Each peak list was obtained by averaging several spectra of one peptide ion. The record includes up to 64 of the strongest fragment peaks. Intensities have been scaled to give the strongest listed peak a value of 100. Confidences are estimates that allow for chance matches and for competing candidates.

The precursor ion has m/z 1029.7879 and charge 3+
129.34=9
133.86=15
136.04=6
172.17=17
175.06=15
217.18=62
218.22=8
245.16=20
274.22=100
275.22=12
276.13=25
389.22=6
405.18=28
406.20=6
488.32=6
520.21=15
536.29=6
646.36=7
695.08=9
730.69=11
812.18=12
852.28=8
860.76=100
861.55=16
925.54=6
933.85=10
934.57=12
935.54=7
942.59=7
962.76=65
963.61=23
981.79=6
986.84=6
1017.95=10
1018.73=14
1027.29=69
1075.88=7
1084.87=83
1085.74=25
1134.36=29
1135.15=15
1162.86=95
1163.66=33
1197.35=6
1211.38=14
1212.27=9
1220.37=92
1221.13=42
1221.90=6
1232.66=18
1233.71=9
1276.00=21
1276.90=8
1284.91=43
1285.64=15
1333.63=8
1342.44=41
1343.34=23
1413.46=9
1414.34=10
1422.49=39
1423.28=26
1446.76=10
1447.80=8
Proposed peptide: MIC[Carbamidomethyl]DEN[Deamidated]GVDEGFPYARPTVC[Carbamidomethyl]ELSGDVR (99%)
Chemical formula: C129H199N35O47S3
Backbone bonds with an ion: 18 of 26
Peak annotations:
* 136.04 = imm Y
* 175.06 = y1
* 217.18 = a2
* 245.16 = b2
* 274.22 = y2
* 389.22 = y3
* 405.18 = b3
* 406.20 = b3 iso1
* 520.21 = b4
* 646.36 = y6
* 695.08 = y12^2
* 730.69 = y13^2
* 812.18 = y14^2
* 860.76 = y15^2
* 933.85 = y16^2
* 962.76 = y17^2
* 1027.29 = y18^2 or b18^2
* 1084.87 = y19^2
* 1134.36 = y20^2
* 1162.86 = y21^2
* 1220.37 = y22^2
* 1232.66 = y11
* 1233.71 = y11 iso1
* 1284.91 = y23^2
* 1342.44 = y24^2
* 1422.49 = y25^2

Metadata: In terms of species, the sample is from Zea mays. How were the ions fragmented? By HCD. Fragment tolerance: 0.5 m/z.